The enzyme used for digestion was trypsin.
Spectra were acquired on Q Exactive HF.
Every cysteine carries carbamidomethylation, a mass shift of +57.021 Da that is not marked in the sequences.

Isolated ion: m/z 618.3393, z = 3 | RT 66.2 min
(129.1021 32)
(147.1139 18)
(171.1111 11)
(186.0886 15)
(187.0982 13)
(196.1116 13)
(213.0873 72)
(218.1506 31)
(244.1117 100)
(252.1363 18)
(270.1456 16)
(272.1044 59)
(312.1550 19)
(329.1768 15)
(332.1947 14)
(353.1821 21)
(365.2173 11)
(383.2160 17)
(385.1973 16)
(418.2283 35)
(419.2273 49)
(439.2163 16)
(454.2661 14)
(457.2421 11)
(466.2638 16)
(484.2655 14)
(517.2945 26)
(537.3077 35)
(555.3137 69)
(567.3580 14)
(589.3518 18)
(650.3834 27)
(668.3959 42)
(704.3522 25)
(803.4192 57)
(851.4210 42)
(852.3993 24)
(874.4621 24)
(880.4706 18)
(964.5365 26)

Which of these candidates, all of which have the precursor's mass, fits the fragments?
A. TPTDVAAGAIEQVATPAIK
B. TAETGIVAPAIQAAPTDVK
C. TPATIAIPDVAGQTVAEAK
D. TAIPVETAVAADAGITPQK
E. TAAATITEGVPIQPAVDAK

Candidate C: TPATIAIPDVAGQTVAEAK. b and y ions matched: 1 for A, 1 for B, 10 for C, 1 for D and 2 for E.

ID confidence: 99%
Peak assignments: 129.1021 -> y1-H2O, 147.1139 -> y1, 171.1111 -> a2, 186.0886 -> internal GQ, 213.0873 -> internal PD, 218.1506 -> y2, 252.1363 -> b3-H2O, 270.1456 -> b3, 312.1550 -> internal PDV, 329.1768 -> y3-H2O, 353.1821 -> b4-H2O, 418.2283 -> y4, 454.2661 -> internal PATIA, 466.2638 -> b5-H2O, 517.2945 -> y5, 537.3077 -> b6-H2O, 555.3137 -> b6, 650.3834 -> b7-H2O, 668.3959 -> b7, 803.4192 -> y8, 874.4621 -> y9, 880.4706 -> b9